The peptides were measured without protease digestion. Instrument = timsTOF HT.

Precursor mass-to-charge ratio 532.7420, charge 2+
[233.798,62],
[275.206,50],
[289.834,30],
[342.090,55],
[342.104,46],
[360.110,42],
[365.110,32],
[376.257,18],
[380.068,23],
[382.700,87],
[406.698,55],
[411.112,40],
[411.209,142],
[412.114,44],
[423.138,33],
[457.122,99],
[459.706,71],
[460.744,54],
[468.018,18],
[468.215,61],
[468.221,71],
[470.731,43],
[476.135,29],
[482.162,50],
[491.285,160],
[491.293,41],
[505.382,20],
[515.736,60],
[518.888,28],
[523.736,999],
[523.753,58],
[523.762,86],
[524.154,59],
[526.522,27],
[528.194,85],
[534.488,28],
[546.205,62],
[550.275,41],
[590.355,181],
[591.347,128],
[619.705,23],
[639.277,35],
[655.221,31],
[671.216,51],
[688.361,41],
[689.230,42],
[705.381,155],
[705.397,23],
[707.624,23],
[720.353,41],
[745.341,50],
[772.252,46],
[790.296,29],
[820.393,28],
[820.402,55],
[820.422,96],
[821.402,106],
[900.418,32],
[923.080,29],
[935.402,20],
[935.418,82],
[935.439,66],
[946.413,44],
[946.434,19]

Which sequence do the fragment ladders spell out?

The precursor sits at m/z 532.7420 with charge 2+, so the neutral mass is 1063.469 Da.

Take water plus a proton (19.018) as the start and read the y series from the C-terminus:
y2 275.206: +256.188 = possibly K + K
y3 376.257: +101.051 = T
y4 491.285: +115.028 = D
y5 590.355: +99.070 = V
y6 705.381: +115.026 = D
y7 820.402: +115.021 = D
y8 935.439: +115.037 = D
From the final y ion to the full peptide (MH+): 129.04 = E

With a proton (1.007) as the starting point, the b ladder from the N-terminus reads:
b? 360.110: +359.103 = an unread stretch
b? 689.230: +329.120 = an unread stretch
Final b -> MH+ less water: 357.24 = an unread stretch

Together the steps give EDDDVDT(256.188 Da), with each open stretch written as its mass.

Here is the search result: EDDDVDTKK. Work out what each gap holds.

KK accounts for the 256.188 gap (calc. 256.190).
Calculated mass 1063.467 Da; observed 1063.469 Da.

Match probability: 0.99
Identified fragments: 275.21 is y2, 360.11 is b3, 376.26 is y3, 457.12 is b4-H2O, 459.71 is y8-NH3++, 468.22 is y8++, 491.29 is y4, 523.74 is parent-H2O++, 590.36 is y5, 671.22 is b6-H2O, 688.36 is y6-NH3, 689.23 is b6, 705.38 is y6, 820.40 is y7, 935.44 is y8